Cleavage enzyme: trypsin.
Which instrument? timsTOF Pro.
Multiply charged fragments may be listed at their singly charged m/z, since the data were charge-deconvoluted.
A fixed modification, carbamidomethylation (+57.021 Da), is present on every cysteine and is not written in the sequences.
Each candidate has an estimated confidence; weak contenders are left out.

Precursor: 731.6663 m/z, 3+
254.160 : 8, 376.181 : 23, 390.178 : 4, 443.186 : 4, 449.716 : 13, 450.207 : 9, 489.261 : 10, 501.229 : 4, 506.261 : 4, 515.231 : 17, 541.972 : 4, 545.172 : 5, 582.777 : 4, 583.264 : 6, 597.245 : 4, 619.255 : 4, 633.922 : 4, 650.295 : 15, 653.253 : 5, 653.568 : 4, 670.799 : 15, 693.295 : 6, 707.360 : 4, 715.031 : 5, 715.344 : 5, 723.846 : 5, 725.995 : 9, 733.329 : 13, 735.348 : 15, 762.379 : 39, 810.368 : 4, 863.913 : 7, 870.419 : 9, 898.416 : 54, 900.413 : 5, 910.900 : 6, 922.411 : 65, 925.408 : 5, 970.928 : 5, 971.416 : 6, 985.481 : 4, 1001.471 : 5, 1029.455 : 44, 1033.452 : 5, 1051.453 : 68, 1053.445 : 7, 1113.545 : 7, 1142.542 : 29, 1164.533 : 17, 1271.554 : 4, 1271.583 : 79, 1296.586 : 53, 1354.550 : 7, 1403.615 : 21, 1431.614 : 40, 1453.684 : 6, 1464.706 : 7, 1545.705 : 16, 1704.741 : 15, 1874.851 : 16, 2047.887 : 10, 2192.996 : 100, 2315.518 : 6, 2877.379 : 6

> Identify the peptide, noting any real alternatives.
RPHETGGYMLECLCLGN[Deamidated]GK
P(correct): 90%

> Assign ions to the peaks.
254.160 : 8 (b2), 376.181 : 23 (y4), 390.178 : 4 (none), 443.186 : 4 (none), 449.716 : 13 (b8 2+), 450.207 : 9 (none), 489.261 : 10 (y5), 501.229 : 4 (none), 506.261 : 4 (none), 515.231 : 17 (b9 2+), 541.972 : 4 (none), 545.172 : 5 (none), 582.777 : 4 (y10 2+), 583.264 : 6 (none), 597.245 : 4 (none), 619.255 : 4 (none), 633.922 : 4 (none), 650.295 : 15 (none), 653.253 : 5 (none), 653.568 : 4 (none), 670.799 : 15 (none), 693.295 : 6 (none), 707.360 : 4 (a7), 715.031 : 5 (none), 715.344 : 5 (none), 723.846 : 5 (none), 725.995 : 9 (prec-NH3 3+), 733.329 : 13 (none), 735.348 : 15 (b7), 762.379 : 39 (y7), 810.368 : 4 (none), 863.913 : 7 (none), 870.419 : 9 (a8), 898.416 : 54 (b8), 900.413 : 5 (b15-H2O 2+), 910.900 : 6 (none), 922.411 : 65 (y8), 925.408 : 5 (none), 970.928 : 5 (none), 971.416 : 6 (none), 985.481 : 4 (none), 1001.471 : 5 (none), 1029.455 : 44 (b9), 1033.452 : 5 (y9-H2O), 1051.453 : 68 (y9), 1053.445 : 7 (none), 1113.545 : 7 (none), 1142.542 : 29 (b10), 1164.533 : 17 (y10), 1271.554 : 4 (none), 1271.583 : 79 (b11), 1296.586 : 53 (none), 1354.550 : 7 (none), 1403.615 : 21 (a12), 1431.614 : 40 (b12), 1453.684 : 6 (none), 1464.706 : 7 (none), 1545.705 : 16 (none), 1704.741 : 15 (b14), 1874.851 : 16 (b16), 2047.887 : 10 (none), 2192.996 : 100 (prec), 2315.518 : 6 (none), 2877.379 : 6 (none)

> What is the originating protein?
Fibronectin (Fn1, P11276), residues 157 to 175.

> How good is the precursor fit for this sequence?
The mass error is -1.9 ppm, as the calculated m/z is 731.6677.